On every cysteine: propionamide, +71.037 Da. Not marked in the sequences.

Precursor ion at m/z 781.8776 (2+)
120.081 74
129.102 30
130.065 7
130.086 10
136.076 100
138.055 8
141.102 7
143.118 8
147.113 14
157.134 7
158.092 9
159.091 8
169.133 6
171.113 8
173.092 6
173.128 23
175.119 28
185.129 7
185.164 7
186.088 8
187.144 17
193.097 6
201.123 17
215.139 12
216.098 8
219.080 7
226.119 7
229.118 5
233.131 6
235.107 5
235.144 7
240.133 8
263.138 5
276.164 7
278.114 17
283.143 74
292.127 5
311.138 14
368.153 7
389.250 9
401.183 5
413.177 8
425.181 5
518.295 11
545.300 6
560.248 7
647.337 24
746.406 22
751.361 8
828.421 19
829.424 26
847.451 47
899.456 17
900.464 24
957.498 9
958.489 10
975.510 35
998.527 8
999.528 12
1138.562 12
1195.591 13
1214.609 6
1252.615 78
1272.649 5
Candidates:
1. FYGGYQTVEELTR [99%]
Mods: none | Molecular formula: C71H103N17O23 | Monoisotopic mass: 1561.7413 Da | Precursor mass error: -0.4 ppm | Explained intensity: 66% | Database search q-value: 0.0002 | From protein: Thioredoxin domain-containing protein (PANT1444_LOCUS9476, A0A7S0HH18) | Measured neutral mass: 1561.741 Da | Order not fixed by the main ion series: F1-Y2
Ions assigned: 120.081 [imm. F], 136.076 [imm. Y], 158.092 [y_1-NH3], 173.128 [TV-CO internal], 175.119 [y_1], 187.144 [LT-CO internal], 201.123 [TV internal], 215.139 [LT internal], 229.118 [VE internal], 276.164 [y_2], 278.114 [YGG internal], 283.143 [a_2], 292.127 [YQ internal], 311.138 [b_2], 389.250 [y_3], 425.181 [b_4], 518.295 [y_4], 647.337 [y_5], 746.406 [y_6], 847.451 [y_7], 957.498 [y_8-H2O], 958.489 [y_8-NH3], 975.510 [y_8], 1138.562 [y_9], 1195.591 [y_10], 1252.615 [y_11]

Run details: Digestion protease: trypsin. Note that fragmentation was by HCD.